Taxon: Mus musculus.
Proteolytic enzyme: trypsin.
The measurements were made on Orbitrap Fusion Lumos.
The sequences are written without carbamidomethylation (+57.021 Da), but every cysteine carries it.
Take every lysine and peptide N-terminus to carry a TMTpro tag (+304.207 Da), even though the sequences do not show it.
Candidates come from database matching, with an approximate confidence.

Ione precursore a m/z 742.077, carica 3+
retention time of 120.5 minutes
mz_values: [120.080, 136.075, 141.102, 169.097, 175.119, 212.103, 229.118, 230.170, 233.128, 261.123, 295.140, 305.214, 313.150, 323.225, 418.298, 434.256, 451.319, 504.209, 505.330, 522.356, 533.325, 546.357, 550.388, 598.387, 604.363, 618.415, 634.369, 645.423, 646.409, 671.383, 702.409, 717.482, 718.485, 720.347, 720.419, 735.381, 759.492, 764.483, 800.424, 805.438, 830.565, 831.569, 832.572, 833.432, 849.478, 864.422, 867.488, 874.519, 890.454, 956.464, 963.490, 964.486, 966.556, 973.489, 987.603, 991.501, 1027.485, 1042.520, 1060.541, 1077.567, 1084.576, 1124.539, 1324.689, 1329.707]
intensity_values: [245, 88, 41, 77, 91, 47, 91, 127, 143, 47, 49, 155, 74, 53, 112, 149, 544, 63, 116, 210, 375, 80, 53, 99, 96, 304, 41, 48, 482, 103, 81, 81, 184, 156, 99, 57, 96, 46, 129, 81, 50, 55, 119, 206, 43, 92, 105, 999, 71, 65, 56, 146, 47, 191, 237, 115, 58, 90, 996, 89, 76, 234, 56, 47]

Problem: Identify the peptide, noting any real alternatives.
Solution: EVILDLIPYENIM(ox)VSR (confidence 0.99)

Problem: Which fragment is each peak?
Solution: {"b5": 874.519, "y9-CH4SO": 1060.541, "b3": 646.409, "b2": 533.325, "a3": 618.415, "b6": 987.603, "y9": 1124.539, "cleaved tag": 305.214, "b1": 434.256, "y7-CH4SO": 800.424, "a2": 505.330, "y6-CH4SO": 671.383, "b4": 759.492, "y7": 864.422, "y1": 175.119, "imm(Y)": 136.075, "PYEN internal": 504.209, "y8": 1027.485, "y6": 735.381, "y8-CH4SO": 963.490}
Looks chimeric with: DGEGGLPAFLENSFIGAAR/3 at m/z 742.39, with y6 634.369, b5 720.347, b6 833.432, y9 964.486, y10 1077.567